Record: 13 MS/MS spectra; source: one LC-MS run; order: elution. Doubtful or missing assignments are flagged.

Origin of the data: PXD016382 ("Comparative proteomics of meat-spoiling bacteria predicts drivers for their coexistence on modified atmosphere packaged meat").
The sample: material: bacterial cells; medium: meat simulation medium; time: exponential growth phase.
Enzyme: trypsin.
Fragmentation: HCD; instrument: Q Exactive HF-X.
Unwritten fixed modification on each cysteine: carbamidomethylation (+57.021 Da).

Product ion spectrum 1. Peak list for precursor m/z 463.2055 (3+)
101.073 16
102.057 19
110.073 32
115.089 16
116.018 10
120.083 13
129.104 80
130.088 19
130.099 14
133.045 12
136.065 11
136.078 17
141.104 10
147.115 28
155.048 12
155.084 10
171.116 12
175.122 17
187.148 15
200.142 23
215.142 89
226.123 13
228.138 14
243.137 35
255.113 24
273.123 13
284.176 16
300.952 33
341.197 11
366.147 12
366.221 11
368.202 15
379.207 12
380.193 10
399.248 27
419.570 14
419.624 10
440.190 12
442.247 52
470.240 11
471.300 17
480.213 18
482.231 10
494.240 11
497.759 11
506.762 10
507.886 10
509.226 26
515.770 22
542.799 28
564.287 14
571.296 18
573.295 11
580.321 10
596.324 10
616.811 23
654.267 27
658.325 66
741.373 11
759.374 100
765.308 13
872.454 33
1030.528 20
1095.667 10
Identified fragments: 147.115: y1 | 379.207: y3 | 494.240: y4 | 654.267: y5 | 440.190: y7++ | 509.226: b4 | 255.113: b4++ | 129.104: y1-H2O | 130.088: y1-NH3 | 765.308: y6-NH3 | 101.073: Imm-Q | 133.045: Imm-C(cam) | 136.078: Imm-Y
Top candidate: KYGCPQCDMTK (confidence 0.75) or something else (confidence 0.25)

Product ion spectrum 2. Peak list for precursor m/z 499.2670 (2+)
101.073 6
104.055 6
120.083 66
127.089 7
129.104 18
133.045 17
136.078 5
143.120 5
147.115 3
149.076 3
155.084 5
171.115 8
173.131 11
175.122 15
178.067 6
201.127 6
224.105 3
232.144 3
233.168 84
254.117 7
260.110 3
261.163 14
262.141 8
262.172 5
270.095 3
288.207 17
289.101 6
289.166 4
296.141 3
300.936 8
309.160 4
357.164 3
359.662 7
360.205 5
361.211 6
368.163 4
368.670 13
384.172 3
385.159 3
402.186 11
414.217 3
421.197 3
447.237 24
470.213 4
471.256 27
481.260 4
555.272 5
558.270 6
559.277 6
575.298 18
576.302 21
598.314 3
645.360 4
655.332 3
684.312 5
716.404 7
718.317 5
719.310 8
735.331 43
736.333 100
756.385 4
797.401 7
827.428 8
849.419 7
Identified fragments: 175.122: y1 | 232.144: y2 | 555.272: y5 | 684.312: y6 | 797.401: y7 | 201.127: b2 | 447.237: y8-NH3++ | 173.131: a2
Top candidate: SIIEAHN[+0.9840]GR (confidence 0.40) or something else (confidence 0.60)

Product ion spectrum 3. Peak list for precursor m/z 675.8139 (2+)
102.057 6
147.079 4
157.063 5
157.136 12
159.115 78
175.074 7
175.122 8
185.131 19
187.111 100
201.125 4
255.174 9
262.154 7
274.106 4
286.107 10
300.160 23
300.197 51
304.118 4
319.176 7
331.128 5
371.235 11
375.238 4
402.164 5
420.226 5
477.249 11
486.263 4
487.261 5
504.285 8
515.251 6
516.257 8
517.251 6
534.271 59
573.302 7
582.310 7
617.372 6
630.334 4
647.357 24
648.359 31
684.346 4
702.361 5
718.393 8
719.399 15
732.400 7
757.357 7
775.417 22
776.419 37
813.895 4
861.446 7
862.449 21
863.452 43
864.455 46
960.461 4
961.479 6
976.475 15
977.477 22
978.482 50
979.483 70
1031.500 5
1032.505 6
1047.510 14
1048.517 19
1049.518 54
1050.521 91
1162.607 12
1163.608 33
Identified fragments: 175.122: y1 | 262.154: y2 | 375.238: y3 | 504.285: y4 | 617.372: y5 | 732.400: y6 | 861.446: y7 | 976.475: y8 | 1047.510: y9 | 175.074: b2 | 304.118: b3 | 487.261: y4-NH3 | 515.251: y9-H2O++ | 157.063: b2-H2O | 286.107: b3-H2O | 147.079: a2 | 102.057: Imm-E
Top candidate: SSEADEDIELSR (confidence 0.90)

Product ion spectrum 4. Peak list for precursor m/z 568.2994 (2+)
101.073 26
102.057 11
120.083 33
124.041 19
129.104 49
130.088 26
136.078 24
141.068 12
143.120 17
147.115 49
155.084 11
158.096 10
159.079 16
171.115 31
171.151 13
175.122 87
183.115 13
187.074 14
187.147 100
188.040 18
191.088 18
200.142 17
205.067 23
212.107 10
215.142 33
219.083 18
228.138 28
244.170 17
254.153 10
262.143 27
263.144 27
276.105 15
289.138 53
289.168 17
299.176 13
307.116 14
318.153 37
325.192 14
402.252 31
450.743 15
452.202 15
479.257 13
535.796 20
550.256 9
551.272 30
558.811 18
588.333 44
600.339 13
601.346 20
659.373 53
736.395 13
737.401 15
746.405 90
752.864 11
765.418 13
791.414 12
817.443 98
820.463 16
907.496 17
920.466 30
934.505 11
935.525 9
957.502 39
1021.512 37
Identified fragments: 175.122: y1 | 289.168: y2 | 402.252: y3 | 588.333: y4 | 659.373: y5 | 746.405: y6 | 817.443: y7 | 1021.512: y9 | 171.115: b2 | 318.153: b3 | 158.096: y1-NH3 | 957.502: y9-CH4SO | 254.153: b3-CH4SO | 325.192: b4-CH4SO | 143.120: a2 | 535.796: parent-CH4SO++ | 276.105: internal GM[+15.9949]A
Top candidate: IGM[+15.9949]ASAWINR with an M+1 precursor (confidence 0.99)

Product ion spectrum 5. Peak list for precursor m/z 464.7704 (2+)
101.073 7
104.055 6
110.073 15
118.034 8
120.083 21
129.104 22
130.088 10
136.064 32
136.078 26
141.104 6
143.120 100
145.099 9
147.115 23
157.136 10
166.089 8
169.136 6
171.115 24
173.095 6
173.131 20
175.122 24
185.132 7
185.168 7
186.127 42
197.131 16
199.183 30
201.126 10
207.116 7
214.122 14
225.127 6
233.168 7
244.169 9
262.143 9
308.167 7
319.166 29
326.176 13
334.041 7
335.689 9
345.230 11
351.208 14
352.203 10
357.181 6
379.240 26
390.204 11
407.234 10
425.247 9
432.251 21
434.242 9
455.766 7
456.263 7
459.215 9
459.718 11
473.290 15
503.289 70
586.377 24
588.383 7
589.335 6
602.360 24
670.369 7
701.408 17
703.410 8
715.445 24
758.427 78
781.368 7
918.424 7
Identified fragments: 175.122: y1 | 345.230: y3 | 473.290: y4 | 586.377: y5 | 701.408: y6 | 351.208: y6++ | 758.427: y7 | 171.115: b2 | 456.263: y4-NH3 | 143.120: a2 | 455.766: parent-H2O++ | 357.181: internal DIQ | 101.073: Imm-Q
Top candidate: GIGDIQGIR (confidence 0.99)

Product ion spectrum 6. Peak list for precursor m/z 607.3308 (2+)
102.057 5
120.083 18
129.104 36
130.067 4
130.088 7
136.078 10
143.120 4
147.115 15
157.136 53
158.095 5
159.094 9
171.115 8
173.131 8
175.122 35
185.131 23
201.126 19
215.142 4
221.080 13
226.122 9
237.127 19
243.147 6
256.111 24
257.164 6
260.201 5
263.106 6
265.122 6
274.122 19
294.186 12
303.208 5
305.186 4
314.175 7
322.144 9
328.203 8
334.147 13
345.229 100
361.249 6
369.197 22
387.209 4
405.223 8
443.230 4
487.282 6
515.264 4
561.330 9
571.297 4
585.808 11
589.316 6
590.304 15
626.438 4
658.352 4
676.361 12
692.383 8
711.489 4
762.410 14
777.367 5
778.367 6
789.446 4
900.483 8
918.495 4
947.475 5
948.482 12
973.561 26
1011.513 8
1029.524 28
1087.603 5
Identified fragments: 147.115: y1 | 260.201: y2 | 361.249: y3 | 561.330: y5 | 676.361: y6 | 789.446: y7 | 900.483: y8 | 1029.524: y9 | 515.264: y9++ | 185.131: b2 | 314.175: b3 | 129.104: y1-H2O | 130.088: y1-NH3 | 658.352: y6-H2O | 1011.513: y9-H2O | 157.136: a2 | 102.057: Imm-E
Top candidate: ALEE[-18.0106]IDAETLK (confidence 0.70) or ALE[-18.0106]EIDAETLK (confidence 0.20)

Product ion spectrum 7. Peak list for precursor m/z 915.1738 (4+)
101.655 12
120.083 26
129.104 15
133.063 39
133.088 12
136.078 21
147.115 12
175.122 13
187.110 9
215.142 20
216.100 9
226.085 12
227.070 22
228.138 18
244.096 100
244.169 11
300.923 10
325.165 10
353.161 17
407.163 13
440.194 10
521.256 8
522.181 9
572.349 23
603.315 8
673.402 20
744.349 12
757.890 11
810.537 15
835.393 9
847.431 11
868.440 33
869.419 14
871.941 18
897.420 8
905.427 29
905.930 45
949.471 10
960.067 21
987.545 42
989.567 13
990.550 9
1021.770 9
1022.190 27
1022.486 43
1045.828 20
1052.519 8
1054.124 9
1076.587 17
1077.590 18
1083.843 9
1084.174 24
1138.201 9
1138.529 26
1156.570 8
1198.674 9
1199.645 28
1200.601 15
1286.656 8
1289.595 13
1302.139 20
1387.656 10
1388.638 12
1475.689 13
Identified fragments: 175.122: y1 | 1302.139: y23++ | 868.440: y23+++ | 949.471: y25+++ | 1083.843: y29+++ | 1138.201: y30+++ | 244.096: b2 | 407.163: b3 | 522.181: b4 | 1021.770: b27+++ | 226.085: b2-H2O | 227.070: b2-NH3 | 1289.595: b23-NH3++ | 216.100: a2 | 120.083: Imm-F | 136.078: Imm-Y | 1084.174: y29+++ isotope | 1138.529: y30+++ isotope
Top candidate: DQYDAGCGWPSFTKPINQTEVAEHTDDTLGM[+15.9949]R with an M+2 precursor (confidence 0.40) or DQYDAGCGWPSFTKPIN[+0.9840]QTEVAEHTDDTLGM[+15.9949]R with an M+1 precursor (confidence 0.10) or something else (confidence 0.50)

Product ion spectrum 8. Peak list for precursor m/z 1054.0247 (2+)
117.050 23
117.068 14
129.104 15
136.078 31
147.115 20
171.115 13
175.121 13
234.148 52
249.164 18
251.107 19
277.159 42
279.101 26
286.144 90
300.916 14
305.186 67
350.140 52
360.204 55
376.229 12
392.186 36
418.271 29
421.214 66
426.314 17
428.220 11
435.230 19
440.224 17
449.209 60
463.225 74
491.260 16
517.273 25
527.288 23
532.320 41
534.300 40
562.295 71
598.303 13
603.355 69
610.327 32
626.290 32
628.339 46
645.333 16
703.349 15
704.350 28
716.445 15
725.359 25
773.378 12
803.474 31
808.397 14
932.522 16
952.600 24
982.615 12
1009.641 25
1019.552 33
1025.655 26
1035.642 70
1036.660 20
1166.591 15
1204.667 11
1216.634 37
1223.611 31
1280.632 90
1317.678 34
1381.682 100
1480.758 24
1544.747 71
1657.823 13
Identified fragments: 147.115: y1 | 234.148: y2 | 305.186: y3 | 418.271: y4 | 532.320: y5 | 603.355: y6 | 716.445: y7 | 803.474: y8 | 932.522: y9 | 1019.552: y10 | 1166.591: y11 | 1223.611: y12 | 1280.632: y13 | 1381.682: y14 | 1544.747: y15 | 1657.823: y16 | 171.115: b2 | 286.144: b3 | 449.209: b4 | 562.295: b5 | 725.359: b6 | 129.104: y1-H2O | 1216.634: y13-CH4SO | 1317.678: y14-CH4SO | 1480.758: y15-CH4SO | 808.397: b7-H2O | 421.214: a4 | 534.300: a5 | 249.164: internal YL-CO | 251.107: internal DY-CO | 277.159: internal YL | 279.101: internal DY | 350.140: internal ADY | 392.186: internal DYL | 435.230: internal LYTG | 440.224: internal YLY | 463.225: internal ADYL | 136.078: Imm-Y
Top candidate: VADYLYTGGM[+15.9949]SESIANLASK with an M+1 precursor (confidence 0.99)

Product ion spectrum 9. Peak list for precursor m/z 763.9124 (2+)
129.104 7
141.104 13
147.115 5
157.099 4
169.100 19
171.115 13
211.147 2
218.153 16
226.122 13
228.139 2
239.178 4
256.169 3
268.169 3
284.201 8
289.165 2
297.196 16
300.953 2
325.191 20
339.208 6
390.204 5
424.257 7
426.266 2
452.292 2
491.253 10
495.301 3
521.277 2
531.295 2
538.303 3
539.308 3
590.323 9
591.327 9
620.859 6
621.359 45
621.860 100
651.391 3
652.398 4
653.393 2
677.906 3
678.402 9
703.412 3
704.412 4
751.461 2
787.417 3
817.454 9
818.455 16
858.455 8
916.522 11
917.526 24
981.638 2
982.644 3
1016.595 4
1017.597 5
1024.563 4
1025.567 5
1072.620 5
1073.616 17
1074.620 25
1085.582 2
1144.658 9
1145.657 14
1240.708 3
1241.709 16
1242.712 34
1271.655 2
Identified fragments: 289.165: y2 | 531.295: y4 | 787.417: y6 | 858.455: y7 | 1085.582: y9 | 1271.655: y11 | 157.099: b1 | 256.169: b2 | 129.104: a1
Top candidate: [+43.0058]-LVGENIAQQLENR (confidence 0.40) or something else (confidence 0.60)

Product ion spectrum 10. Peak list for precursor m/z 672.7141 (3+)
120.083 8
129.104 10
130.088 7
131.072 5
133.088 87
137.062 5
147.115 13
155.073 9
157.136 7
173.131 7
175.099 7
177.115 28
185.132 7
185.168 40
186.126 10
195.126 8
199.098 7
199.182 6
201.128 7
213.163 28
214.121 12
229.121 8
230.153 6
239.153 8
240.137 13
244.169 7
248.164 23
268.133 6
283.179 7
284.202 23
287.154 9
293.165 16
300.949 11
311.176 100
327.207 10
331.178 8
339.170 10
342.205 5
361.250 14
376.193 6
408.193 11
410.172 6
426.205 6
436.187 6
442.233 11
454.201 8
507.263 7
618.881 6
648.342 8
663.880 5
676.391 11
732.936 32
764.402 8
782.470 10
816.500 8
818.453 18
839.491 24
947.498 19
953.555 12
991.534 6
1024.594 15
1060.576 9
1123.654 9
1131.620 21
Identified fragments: 147.115: y1 | 248.164: y2 | 361.250: y3 | 816.500: y7 | 953.555: y8 | 1024.594: y9 | 1123.654: y10 | 618.881: y11++ | 676.391: y12++ | 732.936: y13++ | 782.470: y14++ | 839.491: y15++ | 339.170: b4 | 129.104: y1-H2O | 130.088: y1-NH3 | 230.153: y2-H2O | 436.187: b5-NH3 | 648.342: b7-NH3 | 311.176: a4 | 268.133: internal D[-18.0106]GI | 284.202: internal IVA | 327.207: internal INV | 342.205: internal LDI | 442.233: internal NVLD
Top candidate: AD[-18.0106]GINVLDIVAHDNLIITK (confidence 0.85) or something else (confidence 0.15)

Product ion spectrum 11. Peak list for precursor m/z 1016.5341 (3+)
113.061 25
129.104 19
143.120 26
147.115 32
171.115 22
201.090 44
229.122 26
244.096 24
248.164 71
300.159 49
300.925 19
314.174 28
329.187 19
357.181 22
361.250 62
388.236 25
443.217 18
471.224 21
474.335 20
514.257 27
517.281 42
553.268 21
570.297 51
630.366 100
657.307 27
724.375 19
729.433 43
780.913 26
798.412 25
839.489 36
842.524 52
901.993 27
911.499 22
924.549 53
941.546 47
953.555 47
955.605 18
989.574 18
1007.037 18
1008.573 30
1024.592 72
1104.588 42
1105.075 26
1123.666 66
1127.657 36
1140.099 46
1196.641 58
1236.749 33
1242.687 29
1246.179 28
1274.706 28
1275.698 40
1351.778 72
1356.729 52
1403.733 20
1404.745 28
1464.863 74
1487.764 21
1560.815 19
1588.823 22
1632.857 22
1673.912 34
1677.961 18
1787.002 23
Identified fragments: 147.115: y1 | 1104.588: y21++ | 1140.099: y22++ | 1196.641: y23++ | 1246.179: y24++ | 1403.733: y27++ | 171.115: b2 | 357.181: b4 | 129.104: y1-H2O | 143.120: a2 | 329.187: a4
Top candidate: GIADQ[+0.9840]AVLASDLAYTIVRPGTLTDDGATNK (confidence 0.75) or GIADQAVLASDLAYTIVRPGTLTDDGATNK with an M+1 precursor (confidence 0.10) or something else (confidence 0.15)

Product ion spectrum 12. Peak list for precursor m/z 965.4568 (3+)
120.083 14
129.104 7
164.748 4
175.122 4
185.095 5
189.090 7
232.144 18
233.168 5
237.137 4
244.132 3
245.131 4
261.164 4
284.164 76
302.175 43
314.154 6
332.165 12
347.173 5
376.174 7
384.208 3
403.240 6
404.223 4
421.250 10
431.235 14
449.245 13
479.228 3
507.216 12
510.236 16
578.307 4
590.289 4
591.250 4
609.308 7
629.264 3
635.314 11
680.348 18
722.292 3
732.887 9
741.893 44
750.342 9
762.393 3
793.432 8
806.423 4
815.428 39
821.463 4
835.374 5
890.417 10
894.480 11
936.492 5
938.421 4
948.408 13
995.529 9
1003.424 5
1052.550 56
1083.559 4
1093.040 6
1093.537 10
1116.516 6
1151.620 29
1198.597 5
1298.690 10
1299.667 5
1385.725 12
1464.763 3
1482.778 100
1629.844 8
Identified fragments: 175.122: y1 | 821.463: y7 | 936.492: y8 | 1083.559: y9 | 1198.597: y10 | 237.137: b2 | 384.208: b3 | 1003.424: b8 | 1116.516: b9 | 120.083: Imm-F
Top candidate: VHFYPDDEIFTETTDFDFDTLAVR with an M+1 precursor (confidence 0.90)

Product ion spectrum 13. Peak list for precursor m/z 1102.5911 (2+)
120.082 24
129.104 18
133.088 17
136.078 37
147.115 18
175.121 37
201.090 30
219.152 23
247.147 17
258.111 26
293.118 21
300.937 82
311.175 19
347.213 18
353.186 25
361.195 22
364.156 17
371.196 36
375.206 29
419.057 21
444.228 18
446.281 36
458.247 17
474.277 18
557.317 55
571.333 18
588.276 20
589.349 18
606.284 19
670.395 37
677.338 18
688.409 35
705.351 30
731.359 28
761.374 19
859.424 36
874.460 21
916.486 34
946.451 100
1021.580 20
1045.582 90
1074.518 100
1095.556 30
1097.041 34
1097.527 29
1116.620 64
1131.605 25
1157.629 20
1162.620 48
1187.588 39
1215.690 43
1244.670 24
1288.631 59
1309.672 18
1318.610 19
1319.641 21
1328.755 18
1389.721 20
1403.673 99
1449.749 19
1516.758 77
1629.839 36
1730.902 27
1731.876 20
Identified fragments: 175.121: y1 | 446.281: y4 | 731.359: y7 | 859.424: y8 | 946.451: y9 | 1074.518: y10 | 1187.588: y11 | 1288.631: y12 | 1403.673: y13 | 1516.758: y14 | 1629.839: y15 | 1730.902: y16 | 247.147: b2 | 361.195: b4 | 474.277: b5 | 688.409: b7 | 557.317: b6-H2O | 670.395: b7-H2O | 219.152: a2 | 375.206: internal FGGL | 120.082: Imm-F
Top candidate: VFGGLTLLDTLQSQD[-18.0106]GMASLR (confidence 0.80) or VFGGLTLLDTLQSQDGMAS[-18.0106]LR (confidence 0.05) or something else (confidence 0.15)